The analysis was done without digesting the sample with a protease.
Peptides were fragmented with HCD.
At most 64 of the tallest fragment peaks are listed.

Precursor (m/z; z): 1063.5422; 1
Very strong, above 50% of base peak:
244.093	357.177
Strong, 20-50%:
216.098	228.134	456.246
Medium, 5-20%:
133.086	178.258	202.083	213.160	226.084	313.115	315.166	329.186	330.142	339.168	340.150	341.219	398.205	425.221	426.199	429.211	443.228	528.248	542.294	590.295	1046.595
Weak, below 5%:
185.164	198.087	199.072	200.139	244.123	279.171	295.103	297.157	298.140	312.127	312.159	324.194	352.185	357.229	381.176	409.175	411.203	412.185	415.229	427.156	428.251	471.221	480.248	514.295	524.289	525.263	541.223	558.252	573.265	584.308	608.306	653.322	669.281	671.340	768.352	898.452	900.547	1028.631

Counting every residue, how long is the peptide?
The peptide has 9 residues.

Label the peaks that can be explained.
y2 (279.17); y4 (480.25); y5 (608.31); b2 (244.09); b3 (357.18); b4 (456.25); b5 (584.31); b6 (671.34); y5-H2O (590.30); b6-H2O (653.32); b7-NH3 (768.35); a2 (216.10); a3 (329.19); a4 (428.25); internal-IV-CO (185.16); internal-VQ-CO (200.14); internal-SN (202.08); internal-IV (213.16); internal-VQ (228.13); internal-VQS-H2O (297.16); internal-VQS (315.17); internal-QSN (330.14); internal-IVQ (341.22); internal-VQSN (429.21); internal-QSNL (443.23)

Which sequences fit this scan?
* NEIVQSNLF: 99%